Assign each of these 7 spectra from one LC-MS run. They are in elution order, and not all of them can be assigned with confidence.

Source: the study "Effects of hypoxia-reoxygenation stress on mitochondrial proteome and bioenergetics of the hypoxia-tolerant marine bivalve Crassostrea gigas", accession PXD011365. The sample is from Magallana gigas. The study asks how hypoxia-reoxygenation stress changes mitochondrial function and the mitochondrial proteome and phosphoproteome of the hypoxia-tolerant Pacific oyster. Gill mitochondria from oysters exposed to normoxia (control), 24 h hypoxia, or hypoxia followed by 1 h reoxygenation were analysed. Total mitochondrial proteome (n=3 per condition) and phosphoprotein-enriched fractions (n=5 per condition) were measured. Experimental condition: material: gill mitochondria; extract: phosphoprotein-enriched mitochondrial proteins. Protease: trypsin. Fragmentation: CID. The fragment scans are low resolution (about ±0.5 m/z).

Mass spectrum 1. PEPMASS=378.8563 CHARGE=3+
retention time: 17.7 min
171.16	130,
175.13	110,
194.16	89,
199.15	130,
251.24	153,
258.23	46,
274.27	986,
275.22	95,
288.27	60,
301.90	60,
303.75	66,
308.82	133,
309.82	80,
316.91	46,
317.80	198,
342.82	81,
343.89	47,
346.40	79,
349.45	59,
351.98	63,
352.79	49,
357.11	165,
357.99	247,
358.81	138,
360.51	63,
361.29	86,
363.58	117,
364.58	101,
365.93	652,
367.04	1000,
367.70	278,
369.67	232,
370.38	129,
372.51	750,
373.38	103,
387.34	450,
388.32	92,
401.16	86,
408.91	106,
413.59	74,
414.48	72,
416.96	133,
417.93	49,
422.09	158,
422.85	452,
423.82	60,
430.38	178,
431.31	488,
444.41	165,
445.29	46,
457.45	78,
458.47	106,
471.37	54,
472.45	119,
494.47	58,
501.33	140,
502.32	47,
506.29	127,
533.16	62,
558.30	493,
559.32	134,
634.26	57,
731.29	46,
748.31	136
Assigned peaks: none
Peptide: no peptide assigned

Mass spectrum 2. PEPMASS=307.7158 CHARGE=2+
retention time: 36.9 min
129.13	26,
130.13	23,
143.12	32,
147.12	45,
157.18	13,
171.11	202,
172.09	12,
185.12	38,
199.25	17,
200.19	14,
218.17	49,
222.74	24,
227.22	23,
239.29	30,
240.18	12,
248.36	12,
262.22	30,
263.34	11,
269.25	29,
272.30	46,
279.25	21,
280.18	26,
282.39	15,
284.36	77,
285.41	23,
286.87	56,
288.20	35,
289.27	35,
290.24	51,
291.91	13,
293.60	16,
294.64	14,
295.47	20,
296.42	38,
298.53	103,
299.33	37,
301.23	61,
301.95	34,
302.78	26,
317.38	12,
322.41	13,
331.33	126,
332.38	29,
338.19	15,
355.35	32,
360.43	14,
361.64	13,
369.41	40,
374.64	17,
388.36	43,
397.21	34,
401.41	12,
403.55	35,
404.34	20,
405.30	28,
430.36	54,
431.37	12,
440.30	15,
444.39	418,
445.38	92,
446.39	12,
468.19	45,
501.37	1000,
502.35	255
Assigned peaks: none
Peptide: no confident match

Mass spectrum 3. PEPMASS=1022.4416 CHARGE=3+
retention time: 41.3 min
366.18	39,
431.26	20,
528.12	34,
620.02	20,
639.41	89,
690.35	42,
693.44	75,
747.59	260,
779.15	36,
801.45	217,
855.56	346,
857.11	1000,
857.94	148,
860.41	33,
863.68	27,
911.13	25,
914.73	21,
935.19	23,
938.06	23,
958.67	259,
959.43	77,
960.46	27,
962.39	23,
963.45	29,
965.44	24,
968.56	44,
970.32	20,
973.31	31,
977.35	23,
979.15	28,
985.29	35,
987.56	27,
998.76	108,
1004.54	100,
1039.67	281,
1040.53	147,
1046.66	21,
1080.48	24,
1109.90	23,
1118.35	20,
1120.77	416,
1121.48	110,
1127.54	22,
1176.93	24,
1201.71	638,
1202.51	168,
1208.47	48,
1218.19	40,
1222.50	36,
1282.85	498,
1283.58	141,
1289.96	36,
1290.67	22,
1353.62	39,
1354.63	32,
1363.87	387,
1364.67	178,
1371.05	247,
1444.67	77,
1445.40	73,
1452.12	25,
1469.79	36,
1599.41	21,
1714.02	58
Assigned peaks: none
Peptide: no confident match

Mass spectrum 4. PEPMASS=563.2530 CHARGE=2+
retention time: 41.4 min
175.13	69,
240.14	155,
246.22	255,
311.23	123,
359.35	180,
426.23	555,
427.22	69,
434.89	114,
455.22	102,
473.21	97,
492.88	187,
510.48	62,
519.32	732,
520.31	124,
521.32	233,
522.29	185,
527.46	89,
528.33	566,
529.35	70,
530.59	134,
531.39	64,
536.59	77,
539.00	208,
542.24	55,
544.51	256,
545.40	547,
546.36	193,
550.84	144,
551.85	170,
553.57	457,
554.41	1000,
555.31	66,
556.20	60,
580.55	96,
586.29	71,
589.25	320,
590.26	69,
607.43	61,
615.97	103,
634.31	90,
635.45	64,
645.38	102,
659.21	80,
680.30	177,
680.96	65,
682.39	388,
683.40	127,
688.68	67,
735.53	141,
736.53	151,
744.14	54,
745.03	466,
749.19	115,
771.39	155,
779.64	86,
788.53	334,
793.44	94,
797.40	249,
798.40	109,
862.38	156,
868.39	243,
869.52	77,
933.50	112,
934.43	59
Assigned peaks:
| m/z | ion |
|---|---|
| 175.13 | y1 |
| 240.14 | b2-H2O |
| 246.22 | y2 |
| 311.23 | b3-H2O |
| 359.35 | y3 |
| 426.23 | b4-H2O |
| 434.89 | y7++ |
| 519.32 | y4 |
| 520.31 | y4 isotope |
| 554.41 | prec-H2O++ |
| 589.25 | b5-H2O |
| 607.43 | b5 |
| 682.39 | y5 |
| 683.40 | y5 isotope |
| 797.40 | y6 |
| 798.40 | y6 isotope |
| 862.38 | b7-H2O |
| 868.39 | y7 |
| 869.52 | y7 isotope |
| 933.50 | b8-H2O |
Peptide: EQADYC(+57.02)IAR
Posterior probability: 0.99
Calculated monoisotopic mass: 1124.4921 Da | Cleavages seen: 7 of 8

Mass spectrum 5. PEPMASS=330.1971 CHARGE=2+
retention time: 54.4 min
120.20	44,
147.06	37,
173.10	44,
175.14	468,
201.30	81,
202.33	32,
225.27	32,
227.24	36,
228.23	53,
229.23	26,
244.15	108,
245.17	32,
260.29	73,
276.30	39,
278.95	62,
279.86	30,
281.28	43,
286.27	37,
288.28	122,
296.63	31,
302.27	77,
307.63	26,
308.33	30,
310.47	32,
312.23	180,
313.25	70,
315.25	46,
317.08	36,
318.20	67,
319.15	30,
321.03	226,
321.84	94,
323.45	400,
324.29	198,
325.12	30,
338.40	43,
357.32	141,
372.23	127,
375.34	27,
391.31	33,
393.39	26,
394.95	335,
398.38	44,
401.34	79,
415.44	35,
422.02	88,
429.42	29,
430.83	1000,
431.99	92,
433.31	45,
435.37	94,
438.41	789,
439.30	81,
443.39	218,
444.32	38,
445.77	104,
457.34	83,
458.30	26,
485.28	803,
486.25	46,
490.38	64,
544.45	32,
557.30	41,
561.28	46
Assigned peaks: none
Peptide: unassigned

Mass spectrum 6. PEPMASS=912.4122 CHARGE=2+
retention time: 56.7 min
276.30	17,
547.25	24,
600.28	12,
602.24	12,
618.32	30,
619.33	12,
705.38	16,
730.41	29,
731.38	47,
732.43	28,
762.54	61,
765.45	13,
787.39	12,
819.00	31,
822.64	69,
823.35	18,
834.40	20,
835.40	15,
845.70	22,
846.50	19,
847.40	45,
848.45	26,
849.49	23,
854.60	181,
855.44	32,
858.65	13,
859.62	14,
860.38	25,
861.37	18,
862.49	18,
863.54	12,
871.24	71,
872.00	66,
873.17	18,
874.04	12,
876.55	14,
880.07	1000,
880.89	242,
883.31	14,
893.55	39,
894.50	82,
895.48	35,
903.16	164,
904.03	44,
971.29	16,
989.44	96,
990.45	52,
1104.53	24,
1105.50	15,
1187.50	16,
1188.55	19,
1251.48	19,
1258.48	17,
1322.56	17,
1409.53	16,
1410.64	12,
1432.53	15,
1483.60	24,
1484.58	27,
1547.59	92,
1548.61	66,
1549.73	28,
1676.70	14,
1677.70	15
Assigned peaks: none
Peptide: not identified

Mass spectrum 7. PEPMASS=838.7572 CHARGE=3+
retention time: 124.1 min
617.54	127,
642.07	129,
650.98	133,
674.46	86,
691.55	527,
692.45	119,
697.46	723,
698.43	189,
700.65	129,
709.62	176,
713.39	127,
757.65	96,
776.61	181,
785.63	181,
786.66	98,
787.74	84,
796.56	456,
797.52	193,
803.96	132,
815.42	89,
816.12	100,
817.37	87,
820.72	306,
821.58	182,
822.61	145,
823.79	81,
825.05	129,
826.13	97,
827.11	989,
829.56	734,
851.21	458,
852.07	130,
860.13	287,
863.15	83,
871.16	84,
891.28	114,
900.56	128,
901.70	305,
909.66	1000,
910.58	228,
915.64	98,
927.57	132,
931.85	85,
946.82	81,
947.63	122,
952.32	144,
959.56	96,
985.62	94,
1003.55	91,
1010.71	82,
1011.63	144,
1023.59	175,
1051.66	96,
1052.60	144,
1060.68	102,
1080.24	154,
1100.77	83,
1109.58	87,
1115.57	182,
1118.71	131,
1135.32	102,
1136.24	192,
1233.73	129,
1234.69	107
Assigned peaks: none
Peptide: none found